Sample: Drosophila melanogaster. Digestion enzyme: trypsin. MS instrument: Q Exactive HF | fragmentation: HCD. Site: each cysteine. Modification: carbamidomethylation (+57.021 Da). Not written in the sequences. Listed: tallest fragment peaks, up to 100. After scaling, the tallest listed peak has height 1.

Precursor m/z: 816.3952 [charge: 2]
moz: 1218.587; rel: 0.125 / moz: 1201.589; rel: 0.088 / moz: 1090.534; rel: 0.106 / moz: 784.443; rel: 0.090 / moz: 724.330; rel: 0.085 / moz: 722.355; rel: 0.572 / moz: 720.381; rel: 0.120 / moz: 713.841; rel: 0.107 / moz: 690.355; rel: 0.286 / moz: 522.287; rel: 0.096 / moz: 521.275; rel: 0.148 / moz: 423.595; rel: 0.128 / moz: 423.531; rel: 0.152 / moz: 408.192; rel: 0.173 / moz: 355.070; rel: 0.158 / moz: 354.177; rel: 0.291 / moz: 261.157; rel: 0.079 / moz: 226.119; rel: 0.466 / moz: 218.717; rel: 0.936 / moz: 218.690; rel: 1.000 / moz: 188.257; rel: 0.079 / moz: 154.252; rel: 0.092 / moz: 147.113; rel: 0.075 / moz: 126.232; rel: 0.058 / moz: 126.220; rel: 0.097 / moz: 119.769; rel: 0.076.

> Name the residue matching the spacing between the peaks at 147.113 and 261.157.
With a residue mass of 114.043, asparagine (N) matches the gap of 114.044.

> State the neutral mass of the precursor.
It comes to 1630.776 Da, via (m/z − 1.00728) × 2.

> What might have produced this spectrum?
STPQQNQQQALM(+15.99)NK
Confidence: 0.99

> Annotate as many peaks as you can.
y12++ (722.355); internal-PQQ (354.177); y12-CH4SO++ (690.355); y3 (408.192); y4 (521.275); y10 (1218.587); y6 (720.381); y12-NH3++ (713.841); y9 (1090.534); y2 (261.157); y1 (147.113)

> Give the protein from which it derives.
Smooth, isoform T (sm, A0A0B4K7I2), residues 51 to 64 (shared; other genes: 1).

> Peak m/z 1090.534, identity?
Peak m/z 1090.534 -> y9: the last 9 residues (NQQQALMNK), charge 1+.